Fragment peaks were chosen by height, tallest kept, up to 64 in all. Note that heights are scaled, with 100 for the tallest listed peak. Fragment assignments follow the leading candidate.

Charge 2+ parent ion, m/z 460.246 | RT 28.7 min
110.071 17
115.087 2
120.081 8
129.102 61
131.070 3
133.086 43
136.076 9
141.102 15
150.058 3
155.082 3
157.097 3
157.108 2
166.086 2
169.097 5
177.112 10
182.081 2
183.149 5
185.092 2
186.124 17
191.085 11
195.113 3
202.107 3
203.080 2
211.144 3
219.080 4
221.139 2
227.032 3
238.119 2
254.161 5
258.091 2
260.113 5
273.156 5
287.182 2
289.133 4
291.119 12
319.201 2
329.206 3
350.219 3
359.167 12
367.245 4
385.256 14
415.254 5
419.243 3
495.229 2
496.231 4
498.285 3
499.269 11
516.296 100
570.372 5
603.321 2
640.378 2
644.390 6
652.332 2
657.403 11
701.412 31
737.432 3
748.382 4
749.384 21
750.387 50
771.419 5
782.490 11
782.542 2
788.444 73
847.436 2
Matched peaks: y1 150.058; a2 191.085; b2 219.080; b3-H2O 258.091; int. SGK 273.156; y2-NH3 289.133; int. PLR 367.245; y3 419.243; y4-H2O 498.285; y4-NH3 499.269; y4 516.296; y5 644.390; y6 701.412; y7-NH3 771.419; y7 788.444
Plausible peptides:
- MSGKPLRM: 99%
Formula: C38H70N12O10S2
Theoretical neutral mass: 918.4779 Da
Matched intensity: 39%
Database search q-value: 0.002
Protein's organism: Homo sapiens
Order not shown by the fragments: L6-R7

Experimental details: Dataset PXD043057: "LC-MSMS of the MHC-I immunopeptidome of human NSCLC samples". Sample source (organism): Homo sapiens. The sample: material: lung tumor tissue; clinical group: non-small cell lung carcinoma; extract: MHC class I immunoprecipitation (W6/32), eluted peptides. Digestion enzyme: none used. Spectra from orbitrap.